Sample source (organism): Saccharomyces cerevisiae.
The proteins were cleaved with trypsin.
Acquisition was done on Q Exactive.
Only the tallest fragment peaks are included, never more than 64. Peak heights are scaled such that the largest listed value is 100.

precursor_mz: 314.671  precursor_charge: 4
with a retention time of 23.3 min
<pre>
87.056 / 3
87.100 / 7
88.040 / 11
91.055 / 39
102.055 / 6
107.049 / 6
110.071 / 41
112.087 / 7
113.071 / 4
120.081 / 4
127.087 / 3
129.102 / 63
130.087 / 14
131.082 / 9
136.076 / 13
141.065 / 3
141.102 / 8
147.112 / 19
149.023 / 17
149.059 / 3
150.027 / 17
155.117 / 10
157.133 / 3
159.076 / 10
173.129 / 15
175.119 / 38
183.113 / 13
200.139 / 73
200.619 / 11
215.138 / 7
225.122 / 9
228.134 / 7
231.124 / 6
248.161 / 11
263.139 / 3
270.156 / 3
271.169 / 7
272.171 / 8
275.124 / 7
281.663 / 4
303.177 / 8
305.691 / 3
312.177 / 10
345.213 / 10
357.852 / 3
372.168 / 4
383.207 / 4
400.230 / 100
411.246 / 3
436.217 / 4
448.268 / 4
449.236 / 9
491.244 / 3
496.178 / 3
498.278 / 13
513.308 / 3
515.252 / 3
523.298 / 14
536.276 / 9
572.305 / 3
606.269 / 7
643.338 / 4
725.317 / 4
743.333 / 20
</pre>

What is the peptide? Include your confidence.
- IASLKHDNETK (0.99)

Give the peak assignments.
y1 (147.112), y2 (248.161), y4 (491.244), y5 (606.269), y6 (743.333), y6^2+ (372.168), y7^2+ (436.217), y9^2+ (536.276), y9^3+ (357.852), y1-18 (129.102), y1-17 (130.087), y6-18 (725.317), a2 (157.133), imm. N (87.056), imm. D (88.040), imm. E (102.055), imm. H (110.071)

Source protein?
26S proteasome regulatory subunit RPN3 (RPN3, P40016), residues 220 to 230.

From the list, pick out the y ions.
y1, y2, y4, y5, y6, y7 and y9.

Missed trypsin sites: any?
Yes, 1: after K5.

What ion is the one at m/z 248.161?
The ion y2 accounts for m/z 248.161: the last 2 residues (TK), charge 1+.